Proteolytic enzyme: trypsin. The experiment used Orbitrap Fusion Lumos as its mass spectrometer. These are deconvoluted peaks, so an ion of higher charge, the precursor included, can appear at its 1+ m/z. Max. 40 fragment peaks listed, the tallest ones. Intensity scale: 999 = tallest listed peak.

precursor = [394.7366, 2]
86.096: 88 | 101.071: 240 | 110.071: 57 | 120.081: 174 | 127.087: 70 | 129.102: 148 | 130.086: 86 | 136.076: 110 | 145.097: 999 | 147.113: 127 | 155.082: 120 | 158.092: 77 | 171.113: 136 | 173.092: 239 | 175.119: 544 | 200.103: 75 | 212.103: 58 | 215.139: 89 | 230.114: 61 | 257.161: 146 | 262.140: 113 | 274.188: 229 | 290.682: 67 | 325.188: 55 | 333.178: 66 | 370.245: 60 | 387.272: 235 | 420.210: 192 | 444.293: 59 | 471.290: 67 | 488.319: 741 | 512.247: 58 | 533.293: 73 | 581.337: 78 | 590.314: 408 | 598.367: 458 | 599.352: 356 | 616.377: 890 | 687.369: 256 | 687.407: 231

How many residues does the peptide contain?
7 residues long.

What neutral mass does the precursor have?
A neutral mass of 787.459 Da follows from (m/z − 1.00728) × 2.

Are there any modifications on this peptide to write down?
No, none to report.

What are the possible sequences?
1. TAQTLVR, 99%

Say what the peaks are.
175.12 = y(1) | 274.19 = y(2) | 387.27 = y(3) | 488.32 = y(4) | 616.38 = y(5) | 173.09 = b(2) | 158.09 = y(1)-NH3 | 257.16 = y(2)-NH3 | 370.25 = y(3)-NH3 | 471.29 = y(4)-NH3 | 598.37 = y(5)-H2O | 599.35 = y(5)-NH3 | 155.08 = b(2)-H2O | 145.10 = a(2) | 200.10 = internal AQ | 212.10 = internal QT-H2O | 215.14 = internal TL | 230.11 = internal QT | 86.10 = imm L/I | 101.07 = imm Q

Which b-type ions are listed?
b2.